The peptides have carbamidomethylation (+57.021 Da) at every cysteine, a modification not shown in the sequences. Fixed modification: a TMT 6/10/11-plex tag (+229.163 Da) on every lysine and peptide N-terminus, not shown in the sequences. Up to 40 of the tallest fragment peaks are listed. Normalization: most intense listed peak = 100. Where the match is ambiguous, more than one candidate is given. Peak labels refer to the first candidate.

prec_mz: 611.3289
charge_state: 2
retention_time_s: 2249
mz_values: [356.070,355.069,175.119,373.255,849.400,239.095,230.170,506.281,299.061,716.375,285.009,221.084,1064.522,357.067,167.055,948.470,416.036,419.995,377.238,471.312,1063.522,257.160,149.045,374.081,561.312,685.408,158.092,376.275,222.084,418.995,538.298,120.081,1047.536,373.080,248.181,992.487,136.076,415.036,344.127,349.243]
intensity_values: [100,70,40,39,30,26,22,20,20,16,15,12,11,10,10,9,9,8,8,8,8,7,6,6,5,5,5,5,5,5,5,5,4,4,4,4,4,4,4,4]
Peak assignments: y1 at 175.119; y3 at 373.255; y6 at 716.375; b1 at 377.238; b2 at 506.281; b5 at 849.400; b6 at 948.470; b7 at 1047.536; y1-NH3 at 158.092; y2-NH3 at 257.160; a1 at 349.243; int(PMD) at 344.127; Imm-F at 120.081; whole tag at 230.170
Peptide: FEPMDVVR
Est. probability: 0.99
Monoisotopic mass: 1220.6426 Da; Error: +0.5 ppm; Intensity explained: 37%; Backbone bonds with an ion: 5 of 7; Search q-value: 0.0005; Measured neutral mass: 1220.643 Da

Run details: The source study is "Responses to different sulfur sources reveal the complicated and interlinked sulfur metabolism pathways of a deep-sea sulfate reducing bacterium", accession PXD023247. organism=Oceanidesulfovibrio marinus. The sample: run type: fraction series; strain: CS1; material: cells. Proteins were subjected to digestion with trypsin. Run on Q Exactive Plus, fragmented with HCD.